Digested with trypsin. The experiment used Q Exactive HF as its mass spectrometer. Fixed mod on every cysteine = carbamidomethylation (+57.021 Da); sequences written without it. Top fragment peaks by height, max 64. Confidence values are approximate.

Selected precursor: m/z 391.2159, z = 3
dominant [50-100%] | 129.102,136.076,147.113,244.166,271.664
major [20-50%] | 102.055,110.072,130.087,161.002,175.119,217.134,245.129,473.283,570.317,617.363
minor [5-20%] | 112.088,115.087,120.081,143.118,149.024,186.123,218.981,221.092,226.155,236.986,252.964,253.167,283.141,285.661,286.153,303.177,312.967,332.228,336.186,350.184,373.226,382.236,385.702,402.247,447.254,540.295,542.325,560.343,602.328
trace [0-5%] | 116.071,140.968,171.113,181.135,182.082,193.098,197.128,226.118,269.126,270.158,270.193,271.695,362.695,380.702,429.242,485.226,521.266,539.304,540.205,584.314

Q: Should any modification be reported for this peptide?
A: No modifications to list.

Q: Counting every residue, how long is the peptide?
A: Length: 9 residues.

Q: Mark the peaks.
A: immonium Y (136.076), b3^2 (217.134), y1 (175.119), y4 (473.283), immonium H (110.072), b4 (570.317), immonium E (102.055), y3 (402.247), b4^2 (285.661), y5 (602.328), b5^2 (350.184), y2 (303.177), y2-NH3 (286.153), b2-NH3 (253.167), a4 (542.325), b6^2 (385.702), immonium R-NH3 (112.088), y8-NH3^2 (521.266), y5-H2O (584.314), b2 (270.193)

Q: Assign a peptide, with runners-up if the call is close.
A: IRYHEAVQR
Confidence in the match: 99%
Alternatives: nothing close

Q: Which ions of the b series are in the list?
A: b2, b3, b4, b5 and b6.

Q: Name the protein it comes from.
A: Kynurenine 3-monooxygenase (KMO, O15229), residues 406 to 414.

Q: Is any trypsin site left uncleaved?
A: Missed cleavage count: 1; located after R2.

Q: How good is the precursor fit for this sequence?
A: The computed m/z is 391.2159; the error is therefore +0.1 ppm.